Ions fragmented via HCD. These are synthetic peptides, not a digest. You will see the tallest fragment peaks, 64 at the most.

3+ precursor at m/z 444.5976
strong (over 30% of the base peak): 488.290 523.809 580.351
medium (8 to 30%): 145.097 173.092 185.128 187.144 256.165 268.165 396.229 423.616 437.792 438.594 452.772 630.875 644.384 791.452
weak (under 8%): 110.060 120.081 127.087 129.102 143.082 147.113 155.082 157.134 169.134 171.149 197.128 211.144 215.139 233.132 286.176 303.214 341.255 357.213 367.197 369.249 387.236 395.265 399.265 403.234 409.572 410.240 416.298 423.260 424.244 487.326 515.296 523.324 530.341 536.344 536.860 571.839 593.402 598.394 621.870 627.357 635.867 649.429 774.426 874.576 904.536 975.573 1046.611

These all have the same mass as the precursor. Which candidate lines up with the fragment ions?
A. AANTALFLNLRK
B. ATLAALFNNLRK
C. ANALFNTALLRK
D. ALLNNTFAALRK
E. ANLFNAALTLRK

B, i.e. ATLAALFNNLRK.

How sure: 0.99
Peak assignments: 120.081 (imm(F)) | 129.102 (y1-H2O) | 143.082 (int AA) | 145.097 (a2) | 147.113 (y1) | 155.082 (b2-H2O) | 157.134 (int LA-CO) | 173.092 (b2) | 185.128 (int LA) | 187.144 (int TL-CO) | 197.128 (int TL-H2O) | 215.139 (int TL) | 256.165 (int LAA) | 268.165 (b3-H2O) | 286.176 (b3) | 303.214 (y2) | 357.213 (b4) | 369.249 (int LAAL) | 387.236 (y10+++) | 396.229 (y6++) | 403.234 (int AALF) | 410.240 (b5-H2O) | 416.298 (y3) | 438.594 (precursor-H2O+++) | 452.772 (y7++) | 488.290 (y8++) | 515.296 (y9-NH3++) | 523.324 (b6-H2O) | 523.809 (y9++) | 530.341 (y4) | 571.839 (y10-NH3++) | 580.351 (y10++) | 621.870 (y11-H2O++) | 627.357 (y5-NH3) | 630.875 (y11++) | 644.384 (y5) | 774.426 (y6-NH3) | 791.452 (y6) | 904.536 (y7) | 975.573 (y8) | 1046.611 (y9)